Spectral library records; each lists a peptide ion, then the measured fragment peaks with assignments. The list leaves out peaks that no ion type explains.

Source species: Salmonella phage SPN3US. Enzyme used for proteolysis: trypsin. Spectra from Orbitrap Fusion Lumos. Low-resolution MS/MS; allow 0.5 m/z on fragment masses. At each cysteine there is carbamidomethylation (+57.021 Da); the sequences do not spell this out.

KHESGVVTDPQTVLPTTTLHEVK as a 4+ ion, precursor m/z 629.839
147.13 : 24 (y(1))
246.26 : 23 (y(2))
266.27 : 23 (b(2))
320.02 : 20 (b(6)++)
369.43 : 22 (b(7)++)
477.39 : 30 (b(9)++)
482.30 : 24 (b(4))
512.33 : 45 (y(4))
513.34 : 81 (y(9)++)
521.36 : 23 (b(5)-H2O)
522.20 : 41 (y(14)+++ or b(5)-NH3)
539.34 : 43 (b(5))
570.09 : 29 (y(10)++)
625.40 : 22 (y(5))
638.36 : 83 (b(6))
639.31 : 24 (b(6) iso1)
726.43 : 24 (y(6))
737.43 : 41 (b(7))
827.58 : 27 (y(7))
928.51 : 25 (y(8))
953.49 : 53 (b(9))
1025.57 : 100 (y(9))
1026.58 : 49 (y(9) iso1)
Estimated confidence: 99%